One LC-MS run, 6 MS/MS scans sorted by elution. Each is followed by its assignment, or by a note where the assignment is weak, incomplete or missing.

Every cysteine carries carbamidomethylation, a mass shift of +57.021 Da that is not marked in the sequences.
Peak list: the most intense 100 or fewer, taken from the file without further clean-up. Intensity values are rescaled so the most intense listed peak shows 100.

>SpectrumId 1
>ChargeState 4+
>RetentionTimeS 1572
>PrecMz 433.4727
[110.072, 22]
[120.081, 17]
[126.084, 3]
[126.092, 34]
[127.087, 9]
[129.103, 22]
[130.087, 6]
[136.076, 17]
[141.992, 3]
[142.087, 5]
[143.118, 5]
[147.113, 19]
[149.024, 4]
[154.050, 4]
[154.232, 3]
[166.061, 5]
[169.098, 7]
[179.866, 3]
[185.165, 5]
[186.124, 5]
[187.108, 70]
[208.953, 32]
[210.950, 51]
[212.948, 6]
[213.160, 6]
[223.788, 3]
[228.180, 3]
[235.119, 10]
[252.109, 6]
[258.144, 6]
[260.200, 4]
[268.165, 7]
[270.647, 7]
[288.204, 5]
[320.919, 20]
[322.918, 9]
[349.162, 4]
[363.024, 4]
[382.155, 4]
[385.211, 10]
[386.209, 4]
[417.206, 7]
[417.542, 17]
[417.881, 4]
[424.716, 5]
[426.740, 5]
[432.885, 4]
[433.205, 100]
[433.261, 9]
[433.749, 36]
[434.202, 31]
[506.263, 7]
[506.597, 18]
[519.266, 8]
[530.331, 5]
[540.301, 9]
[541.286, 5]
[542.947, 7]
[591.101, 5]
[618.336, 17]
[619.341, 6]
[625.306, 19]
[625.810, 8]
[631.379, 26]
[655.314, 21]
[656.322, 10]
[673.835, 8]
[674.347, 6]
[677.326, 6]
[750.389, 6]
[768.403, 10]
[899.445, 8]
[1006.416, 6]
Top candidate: (ac)-DVKPHNVMIDHQQK, 0.99
Mass error: +2.7 ppm | Explained intensity: 22% | Source protein: Casein kinase II subunit alpha' (CSNK2A2, P19784) | Order not shown by the fragments: D1-K3, H5-V7, H11-Q13
Ions assigned: imm. H 110.072; y1-18 129.103; y1-17 130.087; y1 147.113; y2-17 258.144; y4^2 270.647; int(PHN) 349.162; b3 385.211; y3-17 386.209; y10^3 417.206; y10^2 625.306; y10^2 M+1 625.810; y5 655.314; y5 M+1 656.322; y11^2 673.835; y6-18 750.389; y6 768.403; y7 899.445

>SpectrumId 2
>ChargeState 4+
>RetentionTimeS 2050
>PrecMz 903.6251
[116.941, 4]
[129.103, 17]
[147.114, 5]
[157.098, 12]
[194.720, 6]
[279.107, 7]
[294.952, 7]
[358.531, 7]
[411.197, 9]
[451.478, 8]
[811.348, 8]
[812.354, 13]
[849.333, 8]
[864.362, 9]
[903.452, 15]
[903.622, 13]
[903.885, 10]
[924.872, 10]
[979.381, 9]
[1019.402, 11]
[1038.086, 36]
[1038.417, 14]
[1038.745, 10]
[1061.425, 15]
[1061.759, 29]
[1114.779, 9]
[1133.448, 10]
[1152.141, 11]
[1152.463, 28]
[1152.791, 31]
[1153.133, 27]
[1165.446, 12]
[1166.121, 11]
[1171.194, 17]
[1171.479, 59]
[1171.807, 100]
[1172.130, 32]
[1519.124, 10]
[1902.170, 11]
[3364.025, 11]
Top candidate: VGGGGTAGGDRWEGEDEDEDVKDNWDDDDDEKK isolated at M+1, 0.60 / none of these, 0.40
Ions assigned: a2 129.103; y1 147.114; b2 157.098; b6-18 411.197; y13^2 811.348; y7 864.362; y15-17^2 924.872; y8 979.381; y27^3 1061.425; y27^3 M+1 1061.759; y31^3 1152.141; y9 1165.446

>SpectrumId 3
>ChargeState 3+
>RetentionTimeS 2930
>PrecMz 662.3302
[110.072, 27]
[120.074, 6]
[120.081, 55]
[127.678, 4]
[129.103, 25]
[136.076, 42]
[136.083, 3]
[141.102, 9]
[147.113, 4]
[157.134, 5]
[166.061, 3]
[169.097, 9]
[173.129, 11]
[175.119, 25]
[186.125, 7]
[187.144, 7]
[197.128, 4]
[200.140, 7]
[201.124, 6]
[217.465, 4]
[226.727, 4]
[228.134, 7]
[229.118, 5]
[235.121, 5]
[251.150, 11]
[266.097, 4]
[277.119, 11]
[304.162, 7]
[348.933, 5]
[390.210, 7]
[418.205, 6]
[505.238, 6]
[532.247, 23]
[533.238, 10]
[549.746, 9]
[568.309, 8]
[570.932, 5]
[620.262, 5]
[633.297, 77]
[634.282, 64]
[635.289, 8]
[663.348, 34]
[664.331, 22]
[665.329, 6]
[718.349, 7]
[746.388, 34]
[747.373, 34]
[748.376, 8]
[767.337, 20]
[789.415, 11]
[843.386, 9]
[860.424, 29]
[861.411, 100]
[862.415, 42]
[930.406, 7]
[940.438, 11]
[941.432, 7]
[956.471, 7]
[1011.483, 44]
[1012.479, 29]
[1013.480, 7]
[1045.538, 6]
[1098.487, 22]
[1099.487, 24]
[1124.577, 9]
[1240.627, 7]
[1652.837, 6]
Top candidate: GKYSEVFEAIN(deam)ITNNER, 0.65 / GKYSEVFEAINITNNER isolated at M+1, 0.20 / GKYSEVFEAINITN(deam)NER, 0.10
Source protein: Casein kinase II subunit alpha' (CSNK2A2, P19784)
Ions assigned under the best match: imm. F 120.081; imm. Y 136.076; b2-17 169.097; y1 175.119; b2 186.125; int(EV-28) 201.124; int(EV) 229.118; int(FE) 277.119; y2 304.162; y3 418.205; y4 532.247; y5 633.297; b6 664.331; b6 M+1 665.329; b13-18^2 718.349; y6 746.388; y7-18 843.386; y7 861.411; y7 M+1 862.415; b8 940.438; y8-18 956.471; b9 1011.483; b9 M+1 1012.479; b9 M+2 1013.480; y9 1045.538; b10 1124.577

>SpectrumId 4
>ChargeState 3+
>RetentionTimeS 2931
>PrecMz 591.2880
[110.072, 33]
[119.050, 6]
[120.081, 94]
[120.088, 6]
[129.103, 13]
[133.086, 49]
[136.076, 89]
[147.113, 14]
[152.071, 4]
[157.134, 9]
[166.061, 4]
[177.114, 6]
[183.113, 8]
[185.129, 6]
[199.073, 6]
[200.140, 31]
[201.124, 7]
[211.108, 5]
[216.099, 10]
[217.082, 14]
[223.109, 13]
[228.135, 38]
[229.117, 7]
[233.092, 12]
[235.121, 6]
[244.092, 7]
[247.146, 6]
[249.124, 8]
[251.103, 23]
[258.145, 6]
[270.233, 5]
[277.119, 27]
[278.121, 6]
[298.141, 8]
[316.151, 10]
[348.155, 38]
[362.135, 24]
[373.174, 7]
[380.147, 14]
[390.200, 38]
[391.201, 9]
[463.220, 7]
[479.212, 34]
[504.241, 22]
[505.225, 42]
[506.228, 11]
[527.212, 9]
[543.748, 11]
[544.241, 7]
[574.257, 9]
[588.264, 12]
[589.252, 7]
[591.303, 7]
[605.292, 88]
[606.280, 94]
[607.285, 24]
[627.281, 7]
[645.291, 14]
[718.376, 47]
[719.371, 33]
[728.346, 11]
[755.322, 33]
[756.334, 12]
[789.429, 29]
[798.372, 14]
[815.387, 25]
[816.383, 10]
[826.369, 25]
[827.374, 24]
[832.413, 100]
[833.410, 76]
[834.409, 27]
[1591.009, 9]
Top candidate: YSEVFEAINITNNEK isolated at M+1, 0.85 / none of these, 0.15
Explained intensity: 71% | Order not shown by the fragments: Y1-S2, F5-E6, N13-E14
Ions assigned: imm. F 120.081; y1-18 129.103; imm. Y 136.076; y1 147.113; int(AI-28) 157.134; int(AI) 185.129; int(SE-18) 199.073; int(IN-28) 200.140; int(EV-28) 201.124; int(EV-18) 211.108; int(TN) 216.099; int(SE) 217.082; a2 223.109; int(IN) 228.135; int(EV) 229.117; b2-18 233.092; int(NE) 244.092; int(VF) 247.146; int(FE-28) 249.124; b2 251.103; y2-18 258.145; int(FE) 277.119; int(FE) M+1 278.121; int(SEV-18) 298.141; int(SEV) 316.151; int(FEA) 348.155; b3-18 362.135; y3-17 373.174; b3 380.147; y3 390.200; y3 M+1 391.201; int(SEVF) 463.220; b4 479.212; y4 504.241; y5-17 588.264; y5 605.292; y6 718.376; b6 755.322; a7 798.372; y7-17 815.387; y7-17 M+1 816.383; b7 826.369; b7 M+1 827.374; y7 832.413; y7 M+1 833.410; y7 M+2 834.409

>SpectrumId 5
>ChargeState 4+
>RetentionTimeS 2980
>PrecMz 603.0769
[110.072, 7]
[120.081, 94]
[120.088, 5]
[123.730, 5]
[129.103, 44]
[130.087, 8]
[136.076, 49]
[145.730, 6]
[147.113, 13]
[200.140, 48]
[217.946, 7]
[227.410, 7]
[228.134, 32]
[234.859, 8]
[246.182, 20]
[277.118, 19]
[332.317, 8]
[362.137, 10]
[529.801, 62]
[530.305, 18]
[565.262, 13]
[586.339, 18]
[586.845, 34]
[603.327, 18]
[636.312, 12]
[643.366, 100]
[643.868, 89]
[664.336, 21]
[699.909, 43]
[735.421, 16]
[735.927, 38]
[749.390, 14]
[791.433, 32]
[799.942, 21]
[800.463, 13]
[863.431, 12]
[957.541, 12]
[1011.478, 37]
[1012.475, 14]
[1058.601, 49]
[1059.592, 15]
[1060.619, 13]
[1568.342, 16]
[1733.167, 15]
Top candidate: GKYSEVFEAINITNNERVVVK, 0.99
Mass error: +3.5 ppm | Explained intensity: 77% | Source protein: Casein kinase II subunit alpha' (CSNK2A2, P19784) | Order not shown by the fragments: G1-E5, N14-V19
Ions assigned: imm. F 120.081; y1-18 129.103; y1-17 130.087; imm. Y 136.076; y1 147.113; int(IN-28) 200.140; int(IN) 228.134; y2 246.182; int(FE) 277.118; y9^2 529.801; y9^2 M+1 530.305; b5 565.262; y10^2 586.339; y11^2 643.366; y11^2 M+1 643.868; b6 664.336; y12^2 699.909; y13^2 735.421; y14-17^2 791.433; y14^2 799.942; y8 957.541; b9 1011.478; b9 M+1 1012.475; y9 1058.601

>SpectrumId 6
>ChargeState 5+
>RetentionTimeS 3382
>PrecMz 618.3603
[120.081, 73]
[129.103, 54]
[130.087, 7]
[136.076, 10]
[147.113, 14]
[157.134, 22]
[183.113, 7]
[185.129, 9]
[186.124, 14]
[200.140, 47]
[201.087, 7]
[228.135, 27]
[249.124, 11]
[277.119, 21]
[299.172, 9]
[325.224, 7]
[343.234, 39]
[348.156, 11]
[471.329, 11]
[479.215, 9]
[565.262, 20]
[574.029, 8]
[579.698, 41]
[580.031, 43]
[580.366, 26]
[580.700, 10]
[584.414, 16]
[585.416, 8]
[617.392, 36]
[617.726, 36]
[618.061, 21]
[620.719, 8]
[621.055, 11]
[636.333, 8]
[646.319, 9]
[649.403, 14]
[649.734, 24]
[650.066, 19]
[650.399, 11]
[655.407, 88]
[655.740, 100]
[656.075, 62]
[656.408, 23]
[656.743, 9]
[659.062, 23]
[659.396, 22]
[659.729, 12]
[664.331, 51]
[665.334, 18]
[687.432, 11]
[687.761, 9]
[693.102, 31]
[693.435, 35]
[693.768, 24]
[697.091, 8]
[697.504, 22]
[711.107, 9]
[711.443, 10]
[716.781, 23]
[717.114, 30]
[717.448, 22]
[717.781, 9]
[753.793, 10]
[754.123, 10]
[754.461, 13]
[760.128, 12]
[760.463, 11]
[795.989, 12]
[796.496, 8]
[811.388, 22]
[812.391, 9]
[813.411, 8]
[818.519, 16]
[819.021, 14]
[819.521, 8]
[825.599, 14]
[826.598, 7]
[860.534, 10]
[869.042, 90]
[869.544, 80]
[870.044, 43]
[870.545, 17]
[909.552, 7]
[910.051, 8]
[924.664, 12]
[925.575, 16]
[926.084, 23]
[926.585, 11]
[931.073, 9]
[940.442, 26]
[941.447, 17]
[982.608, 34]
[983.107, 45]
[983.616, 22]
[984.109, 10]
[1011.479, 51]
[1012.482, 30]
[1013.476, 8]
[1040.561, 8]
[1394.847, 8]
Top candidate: GKYSEVFEAINITNNERVVVKILKPVK, 0.99
Mass error: +5.1 ppm | Explained intensity: 79% | Source protein: Casein kinase II subunit alpha' (CSNK2A2, P19784) | Order not shown by the fragments: G1-K2, Y3-E5, F7-E8, N14-V19, P25-V26
Ions assigned: imm. F 120.081; y1-18 129.103; y1-17 130.087; imm. Y 136.076; y1 147.113; int(AI-28) 157.134; int(AI) 185.129; b2 186.124; int(IN-28) 200.140; int(EA) 201.087; int(IN) 228.135; int(FE-28) 249.124; int(FE) 277.119; int(AIN) 299.172; y3-18 325.224; y3 343.234; int(FEA) 348.156; y4 471.329; int(YSEV) 479.215; b5 565.262; y15^3 579.698; y15^3 M+1 580.031; y15^3 M+2 580.366; y15^3 M+3 580.700; y5 584.414; y5 M+1 585.416; a6 636.333; b6-18 646.319; y17^3 655.407; y17^3 M+1 655.740; y17^3 M+2 656.075; y17^3 M+3 656.408; b6 664.331; b6 M+1 665.334; y18^3 693.102; y18^3 M+1 693.435; y18^3 M+2 693.768; y6 697.504; y19^3 716.781; y19^3 M+1 717.114; y19^3 M+2 717.448; y19^3 M+3 717.781; y14^2 818.519; y14^2 M+1 819.021; y14^2 M+2 819.521; y7 825.599; y7 M+1 826.598; y15-17^2 860.534; y15^2 869.042; y15^2 M+1 869.544; y15^2 M+2 870.044; y15^2 M+3 870.545; y8 924.664; y16^2 925.575; y16^2 M+1 926.084; y16^2 M+2 926.585; b8 940.442; b8 M+1 941.447; y17^2 982.608; y17^2 M+1 983.107; y17^2 M+2 983.616; y17^2 M+3 984.109; b9 1011.479; b9 M+1 1012.482

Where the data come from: The biological source of the sample is Homo sapiens. Digestion enzyme: trypsin. Dissociation method: HCD.